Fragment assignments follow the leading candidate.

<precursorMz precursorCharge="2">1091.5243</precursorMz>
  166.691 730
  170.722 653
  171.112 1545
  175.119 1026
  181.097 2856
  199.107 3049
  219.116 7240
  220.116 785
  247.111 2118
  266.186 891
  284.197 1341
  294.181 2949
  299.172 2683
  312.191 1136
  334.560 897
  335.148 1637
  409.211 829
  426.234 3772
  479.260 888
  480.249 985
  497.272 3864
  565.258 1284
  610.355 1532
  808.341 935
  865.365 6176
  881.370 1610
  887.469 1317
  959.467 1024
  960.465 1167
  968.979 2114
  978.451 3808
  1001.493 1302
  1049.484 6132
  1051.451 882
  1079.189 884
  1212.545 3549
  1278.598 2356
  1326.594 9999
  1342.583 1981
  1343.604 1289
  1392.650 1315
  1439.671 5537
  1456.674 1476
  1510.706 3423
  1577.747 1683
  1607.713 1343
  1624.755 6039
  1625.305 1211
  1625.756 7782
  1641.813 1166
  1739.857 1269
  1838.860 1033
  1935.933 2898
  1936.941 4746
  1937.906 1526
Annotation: 175.119 = y1, 335.148 = y2, 565.258 = y4, 808.341 = y6, 865.365 = y7, 978.451 = y8, 1049.484 = y9, 1212.545 = y10, 1326.594 = y11, 1439.671 = y12, 1510.706 = y13, 1624.755 = y14, 1935.933 = y17, 247.111 = b2, 1607.713 = y14-NH3, 959.467 = y17-H2O++, 219.116 = a2, 171.112 = internal LG, 181.097 = internal PT-H2O, 199.107 = internal PT, 294.181 = internal PTI-H2O, 299.172 = internal INA, 312.191 = internal PTI, 426.234 = internal PTIN, 497.272 = internal PTINA, 610.355 = internal PTINAI, 1625.756 = y14 M+1, 1936.941 = y17 M+1
Putative peptide: M(+15.99)VPTINAINYALGNEMVC(+57.02)R (firm, 99%)
Mods: oxidation on M1 and carbamidomethylation on C18; Formula: C92H152N26O29S3; Calculated mass: 2181.0381 Da; Bond coverage: 13 of 18; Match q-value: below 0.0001

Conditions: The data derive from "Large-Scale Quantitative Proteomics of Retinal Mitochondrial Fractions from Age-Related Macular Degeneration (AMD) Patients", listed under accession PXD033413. The sample originates from Homo sapiens. Protease used: trypsin. Note that the instrument was Orbitrap Fusion Lumos.